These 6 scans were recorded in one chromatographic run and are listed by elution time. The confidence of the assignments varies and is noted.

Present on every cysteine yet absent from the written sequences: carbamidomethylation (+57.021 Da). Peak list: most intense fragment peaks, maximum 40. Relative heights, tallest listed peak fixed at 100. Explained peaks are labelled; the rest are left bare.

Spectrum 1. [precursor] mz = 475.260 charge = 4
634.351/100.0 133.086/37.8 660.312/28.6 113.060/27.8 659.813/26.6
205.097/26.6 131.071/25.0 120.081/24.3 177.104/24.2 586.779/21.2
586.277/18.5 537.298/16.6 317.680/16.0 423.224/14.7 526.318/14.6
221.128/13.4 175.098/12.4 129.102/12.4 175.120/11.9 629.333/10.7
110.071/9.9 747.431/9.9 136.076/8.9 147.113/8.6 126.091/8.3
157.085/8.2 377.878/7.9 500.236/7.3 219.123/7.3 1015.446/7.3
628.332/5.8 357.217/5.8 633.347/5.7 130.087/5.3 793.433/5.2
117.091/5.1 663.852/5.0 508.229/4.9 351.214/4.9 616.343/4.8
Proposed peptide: not identified
Neutral mass: 1897.011 Da

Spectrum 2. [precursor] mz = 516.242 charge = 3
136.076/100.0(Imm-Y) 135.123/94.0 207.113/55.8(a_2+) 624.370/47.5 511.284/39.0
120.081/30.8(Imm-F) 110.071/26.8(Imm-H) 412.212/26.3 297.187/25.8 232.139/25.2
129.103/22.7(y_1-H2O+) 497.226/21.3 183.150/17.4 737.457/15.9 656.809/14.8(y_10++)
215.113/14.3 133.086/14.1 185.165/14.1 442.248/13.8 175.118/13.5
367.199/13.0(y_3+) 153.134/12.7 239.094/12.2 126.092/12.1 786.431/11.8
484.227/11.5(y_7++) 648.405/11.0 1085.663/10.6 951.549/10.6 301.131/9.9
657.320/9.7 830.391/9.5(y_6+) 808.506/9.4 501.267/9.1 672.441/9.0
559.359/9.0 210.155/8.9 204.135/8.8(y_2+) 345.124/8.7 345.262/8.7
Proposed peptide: AYPTFHYYHYGK - highly likely
Elemental formula: C77H95N17O18
Bond coverage: 5 of 11
Neutral mass: 1545.704 Da
Order taken from the database: A1-Y2, P3-F5, Y7-H9, G11-K12

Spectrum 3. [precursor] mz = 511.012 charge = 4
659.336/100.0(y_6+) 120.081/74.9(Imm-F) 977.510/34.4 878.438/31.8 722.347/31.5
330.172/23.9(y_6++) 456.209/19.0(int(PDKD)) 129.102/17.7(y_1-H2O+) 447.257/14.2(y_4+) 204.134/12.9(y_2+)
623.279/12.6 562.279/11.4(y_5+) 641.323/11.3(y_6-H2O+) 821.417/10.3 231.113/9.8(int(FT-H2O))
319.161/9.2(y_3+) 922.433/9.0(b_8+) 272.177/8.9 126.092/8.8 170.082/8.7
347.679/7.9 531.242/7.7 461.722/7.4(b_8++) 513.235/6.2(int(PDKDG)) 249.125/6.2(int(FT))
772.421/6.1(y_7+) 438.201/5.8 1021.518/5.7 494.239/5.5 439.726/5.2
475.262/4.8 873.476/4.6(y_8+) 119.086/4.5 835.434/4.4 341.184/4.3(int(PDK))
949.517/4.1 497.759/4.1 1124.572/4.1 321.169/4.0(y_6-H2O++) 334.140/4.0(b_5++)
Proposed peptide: K(mal)EGHEVVGVFTIPDKDGK - almost certain
Elemental formula: C90H141N23O31
Bond coverage: 9 of 17
Neutral mass: 2040.019 Da
Order taken from the database: K1-E5, V6-G8, V9-F10, G17-K18

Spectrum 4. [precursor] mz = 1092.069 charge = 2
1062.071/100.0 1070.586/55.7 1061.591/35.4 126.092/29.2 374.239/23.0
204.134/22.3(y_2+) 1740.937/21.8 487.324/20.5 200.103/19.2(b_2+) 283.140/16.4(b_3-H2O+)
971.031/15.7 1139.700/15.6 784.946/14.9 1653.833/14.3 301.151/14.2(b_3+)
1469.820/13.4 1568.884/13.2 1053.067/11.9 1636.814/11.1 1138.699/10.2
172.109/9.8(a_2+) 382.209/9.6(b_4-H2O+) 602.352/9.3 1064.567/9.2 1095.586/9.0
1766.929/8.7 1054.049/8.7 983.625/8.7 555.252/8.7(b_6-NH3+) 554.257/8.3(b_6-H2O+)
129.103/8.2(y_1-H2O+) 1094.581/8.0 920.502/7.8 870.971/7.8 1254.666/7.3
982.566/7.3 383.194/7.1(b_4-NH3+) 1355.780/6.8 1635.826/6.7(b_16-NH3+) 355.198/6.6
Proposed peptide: QATVGDVNTDRPGLLDLK(mal)GK - about even
Neutral mass: 2182.123 Da

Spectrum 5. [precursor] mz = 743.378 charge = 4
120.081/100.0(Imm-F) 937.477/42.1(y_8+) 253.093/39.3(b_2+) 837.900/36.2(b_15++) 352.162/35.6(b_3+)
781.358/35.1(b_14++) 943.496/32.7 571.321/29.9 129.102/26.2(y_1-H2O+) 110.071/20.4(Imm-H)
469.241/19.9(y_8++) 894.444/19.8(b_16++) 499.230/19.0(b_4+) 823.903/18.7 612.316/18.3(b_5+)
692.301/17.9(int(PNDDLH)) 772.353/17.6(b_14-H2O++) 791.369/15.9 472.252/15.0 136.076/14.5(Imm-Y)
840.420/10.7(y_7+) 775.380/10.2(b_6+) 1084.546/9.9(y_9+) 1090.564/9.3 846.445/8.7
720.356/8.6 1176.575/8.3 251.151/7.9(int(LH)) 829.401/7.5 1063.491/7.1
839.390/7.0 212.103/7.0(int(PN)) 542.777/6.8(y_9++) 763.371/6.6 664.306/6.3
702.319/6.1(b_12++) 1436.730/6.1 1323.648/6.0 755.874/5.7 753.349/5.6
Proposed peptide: DHVFIYFTDHGATGILVFPNDDLHVK - highly likely
Elemental formula: C139H200N34O39
Bond coverage: 12 of 25
Neutral mass: 2969.483 Da
Order taken from the database: D1-H2, F7-A12, T13-G14, N20-K26

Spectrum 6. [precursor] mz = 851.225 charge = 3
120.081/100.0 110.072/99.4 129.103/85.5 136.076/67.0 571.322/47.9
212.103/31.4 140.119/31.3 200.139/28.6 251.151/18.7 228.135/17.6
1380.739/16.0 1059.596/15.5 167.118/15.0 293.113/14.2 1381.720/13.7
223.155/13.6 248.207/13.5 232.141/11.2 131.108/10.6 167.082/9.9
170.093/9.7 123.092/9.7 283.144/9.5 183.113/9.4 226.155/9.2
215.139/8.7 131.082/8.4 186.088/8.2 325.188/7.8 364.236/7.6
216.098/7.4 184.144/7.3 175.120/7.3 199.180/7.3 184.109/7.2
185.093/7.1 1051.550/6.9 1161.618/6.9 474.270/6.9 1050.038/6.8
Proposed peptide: not identified
Neutral mass: 2550.653 Da

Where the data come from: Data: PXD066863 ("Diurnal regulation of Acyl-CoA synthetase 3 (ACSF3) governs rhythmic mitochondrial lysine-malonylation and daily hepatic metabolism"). Taxonomy: Mus musculus. Conditions of this sample: material: liver; genotype: Acsf3 knockdown (sh-Acsf3); time: 21 hour; extract: anti-malonyl-lysine antibody enrichment; spike-in: heavy SILAC liver reference mix. Proteins were subjected to digestion with trypsin. Measured on Orbitrap Exploris 480 (HCD).